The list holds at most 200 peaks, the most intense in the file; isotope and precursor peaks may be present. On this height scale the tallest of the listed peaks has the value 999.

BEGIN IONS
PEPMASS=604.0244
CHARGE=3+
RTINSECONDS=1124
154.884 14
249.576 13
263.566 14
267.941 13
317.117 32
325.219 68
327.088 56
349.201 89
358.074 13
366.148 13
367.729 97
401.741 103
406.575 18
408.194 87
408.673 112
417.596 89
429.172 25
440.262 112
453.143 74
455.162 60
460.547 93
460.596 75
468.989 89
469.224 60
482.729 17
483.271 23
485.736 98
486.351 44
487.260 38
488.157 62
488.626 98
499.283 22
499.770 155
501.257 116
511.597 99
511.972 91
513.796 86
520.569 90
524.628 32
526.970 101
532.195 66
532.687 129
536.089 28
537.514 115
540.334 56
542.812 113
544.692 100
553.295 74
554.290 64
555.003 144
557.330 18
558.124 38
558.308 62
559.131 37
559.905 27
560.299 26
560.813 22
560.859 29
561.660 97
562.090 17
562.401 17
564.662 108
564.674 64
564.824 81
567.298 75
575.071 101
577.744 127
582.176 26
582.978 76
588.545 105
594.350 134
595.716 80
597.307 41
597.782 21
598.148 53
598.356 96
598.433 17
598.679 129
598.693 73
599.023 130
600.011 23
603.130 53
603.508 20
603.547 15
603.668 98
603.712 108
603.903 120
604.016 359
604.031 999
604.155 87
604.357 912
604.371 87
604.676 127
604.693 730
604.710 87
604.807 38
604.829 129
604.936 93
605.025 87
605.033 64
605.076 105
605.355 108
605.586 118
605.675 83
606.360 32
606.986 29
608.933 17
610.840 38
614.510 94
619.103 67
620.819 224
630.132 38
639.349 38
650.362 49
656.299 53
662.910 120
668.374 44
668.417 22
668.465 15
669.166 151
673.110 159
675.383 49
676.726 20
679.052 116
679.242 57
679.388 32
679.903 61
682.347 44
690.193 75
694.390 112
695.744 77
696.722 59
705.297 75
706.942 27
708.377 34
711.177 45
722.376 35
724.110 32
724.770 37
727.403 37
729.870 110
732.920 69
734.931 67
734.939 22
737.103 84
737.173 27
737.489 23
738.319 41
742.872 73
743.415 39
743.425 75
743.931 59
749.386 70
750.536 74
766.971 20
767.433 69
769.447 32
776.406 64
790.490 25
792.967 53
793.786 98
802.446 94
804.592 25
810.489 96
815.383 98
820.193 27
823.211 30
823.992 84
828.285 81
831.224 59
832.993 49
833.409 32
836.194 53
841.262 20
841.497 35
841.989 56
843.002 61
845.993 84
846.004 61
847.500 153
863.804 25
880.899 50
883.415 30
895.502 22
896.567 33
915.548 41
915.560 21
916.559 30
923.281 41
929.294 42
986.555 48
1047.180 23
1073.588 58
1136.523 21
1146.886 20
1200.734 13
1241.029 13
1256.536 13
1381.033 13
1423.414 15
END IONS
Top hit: KPVQSQVQLKGRDLLT
P(correct): 90%
Close rivals: none in contention
Mods: none
Elemental formula: C79H140N24O24
Explained intensity: 7%
Bonds covered: 9 of 15
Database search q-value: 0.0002
Protein: Ornithine transcarbamylase, mitochondrial (Otc, P11725)
Location: 29-44
Measured neutral mass: 1809.051 Da
Residues whose order the peaks leave open: Q4-Q6, K10-D13
Peak annotations: parent-NH3³⁺ 2nd isotope (599.02), y7²⁺ (401.74), parent-NH3³⁺ (598.36), y9-NH3²⁺ (513.80), y13²⁺ (743.43), parent-NH3³⁺ isotope (598.69), b13²⁺ (732.92), b7 (767.43), b3 (325.22), b15²⁺ (846.00), y13²⁺ isotope (743.93), y14²⁺ (792.97), b6-H2O (650.36), b6 (668.37), y15²⁺ (841.50), b8 (895.50), y8 (915.56)

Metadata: Sample origin: Mus musculus. Recorded for this sample: material: liver; extract: endogenous peptide extract. Protease treatment was omitted before the peptides were measured. The peptides were measured on timsTOF HT.